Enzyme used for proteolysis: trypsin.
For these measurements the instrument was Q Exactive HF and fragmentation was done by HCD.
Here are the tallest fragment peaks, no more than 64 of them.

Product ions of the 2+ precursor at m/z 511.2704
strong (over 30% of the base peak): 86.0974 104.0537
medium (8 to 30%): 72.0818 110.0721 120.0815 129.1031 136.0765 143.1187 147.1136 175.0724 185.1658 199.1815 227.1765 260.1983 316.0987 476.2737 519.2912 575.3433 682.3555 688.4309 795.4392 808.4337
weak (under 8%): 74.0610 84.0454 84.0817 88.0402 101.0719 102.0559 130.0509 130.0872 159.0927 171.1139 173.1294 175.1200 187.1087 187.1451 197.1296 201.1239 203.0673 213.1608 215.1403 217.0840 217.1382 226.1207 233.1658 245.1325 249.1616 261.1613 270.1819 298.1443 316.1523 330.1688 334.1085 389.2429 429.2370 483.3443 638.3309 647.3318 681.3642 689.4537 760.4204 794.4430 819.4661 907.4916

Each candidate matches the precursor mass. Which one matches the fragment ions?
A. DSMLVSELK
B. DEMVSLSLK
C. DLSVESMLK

Option A.

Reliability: very high, 99%
Peaks accounted for: {"imm. V": 72.0818, "imm. E-H2O": 84.0454, "imm. K-NH3": 84.0817, "imm. L/I": 86.0974, "a1+": 88.0402, "imm. E": 102.0559, "imm. M": 104.0537, "y1-H2O+": 129.1031, "y1-NH3+": 130.0872, "y1+": 147.1136, "a2+": 175.0724, "internal-LV-CO": 185.1658, "internal-VS": 187.1087, "b2+": 203.0673, "internal-LV": 213.1608, "internal-SE": 217.0840, "internal-ML-CO": 217.1382, "internal-ML": 245.1325, "y2+": 260.1983, "b3-H2O+": 316.0987, "internal-VSE": 316.1523, "internal-SEL": 330.1688, "b3+": 334.1085, "y3+": 389.2429, "internal-LVSE": 429.2370, "y4+": 476.2737, "y5+": 575.3433, "y6+": 688.4309, "y7+": 819.4661}